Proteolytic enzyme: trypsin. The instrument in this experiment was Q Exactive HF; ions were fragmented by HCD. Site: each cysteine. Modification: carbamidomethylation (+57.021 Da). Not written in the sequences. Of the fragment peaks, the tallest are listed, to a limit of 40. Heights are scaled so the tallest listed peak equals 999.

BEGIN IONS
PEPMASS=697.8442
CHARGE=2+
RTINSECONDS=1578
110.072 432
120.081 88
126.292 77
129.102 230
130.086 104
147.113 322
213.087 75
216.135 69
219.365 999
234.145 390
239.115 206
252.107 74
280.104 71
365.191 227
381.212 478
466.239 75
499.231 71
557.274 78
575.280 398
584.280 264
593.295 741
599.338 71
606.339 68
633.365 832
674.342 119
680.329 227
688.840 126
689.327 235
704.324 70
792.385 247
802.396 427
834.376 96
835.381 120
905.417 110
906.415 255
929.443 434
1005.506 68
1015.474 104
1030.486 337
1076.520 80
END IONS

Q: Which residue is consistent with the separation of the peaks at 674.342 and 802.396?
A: Delta = 128.054; match: glutamine (Q) (residue mass 128.059).

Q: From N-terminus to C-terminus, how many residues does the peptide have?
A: Length: 12 residues.

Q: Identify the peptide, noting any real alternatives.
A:
1. INHTHAQPDFSK - confident

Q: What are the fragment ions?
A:
* 147.11 = y1+
* 234.15 = y2+
* 381.21 = y3+
* 593.30 = y5+
* 792.39 = y7+
* 929.44 = y8+
* 1030.49 = y9+
* 584.28 = y10++
* 365.19 = b3+
* 466.24 = b4+
* 674.34 = b6+
* 802.40 = b7+
* 129.10 = y1-H2O+
* 130.09 = y1-NH3+
* 216.14 = y2-H2O+
* 575.28 = y5-H2O+
* 704.32 = y6-NH3+
* 499.23 = b9-NH3++
* 688.84 = p-H2O++
* 689.33 = p-NH3++
* 213.09 = internal-PD
* 239.12 = internal-HT
* 252.11 = internal-NH
* 110.07 = immonium H
* 120.08 = immonium F